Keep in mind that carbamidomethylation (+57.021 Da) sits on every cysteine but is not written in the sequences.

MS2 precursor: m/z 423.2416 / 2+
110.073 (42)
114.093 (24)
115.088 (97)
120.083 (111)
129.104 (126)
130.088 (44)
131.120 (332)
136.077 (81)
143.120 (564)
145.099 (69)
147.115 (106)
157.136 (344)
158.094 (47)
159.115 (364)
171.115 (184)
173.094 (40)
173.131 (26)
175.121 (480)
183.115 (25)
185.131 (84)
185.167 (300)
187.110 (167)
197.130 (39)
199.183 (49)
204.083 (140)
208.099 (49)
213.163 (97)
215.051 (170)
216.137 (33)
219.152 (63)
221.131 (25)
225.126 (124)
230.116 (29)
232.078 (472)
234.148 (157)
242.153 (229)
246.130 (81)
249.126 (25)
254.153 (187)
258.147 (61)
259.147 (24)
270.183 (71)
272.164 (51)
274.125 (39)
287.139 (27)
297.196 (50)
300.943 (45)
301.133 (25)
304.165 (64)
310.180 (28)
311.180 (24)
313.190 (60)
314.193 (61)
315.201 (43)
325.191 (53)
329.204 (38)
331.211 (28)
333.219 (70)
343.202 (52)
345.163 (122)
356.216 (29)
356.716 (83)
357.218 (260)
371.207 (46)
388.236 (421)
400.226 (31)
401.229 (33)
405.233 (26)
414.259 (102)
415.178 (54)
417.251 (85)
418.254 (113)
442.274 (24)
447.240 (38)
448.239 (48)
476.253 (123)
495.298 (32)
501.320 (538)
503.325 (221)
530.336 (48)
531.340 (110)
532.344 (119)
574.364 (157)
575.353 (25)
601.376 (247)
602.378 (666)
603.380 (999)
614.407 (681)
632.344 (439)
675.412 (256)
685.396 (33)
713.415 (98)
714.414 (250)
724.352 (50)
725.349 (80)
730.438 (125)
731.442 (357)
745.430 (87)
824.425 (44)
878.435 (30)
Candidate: ACLIGGVR
Certainty: firm
Mods: only the fixed ones
Monoisotopic mass: 844.4589 Da
Share of listed intensity explained: 21%
Observed mass: 844.469 Da
Fragment assignments:
| m/z | ion |
|---|---|
| 614.407 | y6 |
| 501.320 | y5 |
| 175.121 | y1 |
| 232.078 | b2 |
| 388.236 | y4 |
| 204.083 | a2 |
| 345.163 | b3 |
| 158.094 | y1-NH3 |
| 371.207 | y4-NH3 |
| 331.211 | y3 |

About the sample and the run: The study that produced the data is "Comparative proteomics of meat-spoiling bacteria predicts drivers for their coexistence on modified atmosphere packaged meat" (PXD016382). Digestion enzyme: trypsin. Setup: Q Exactive HF-X, HCD.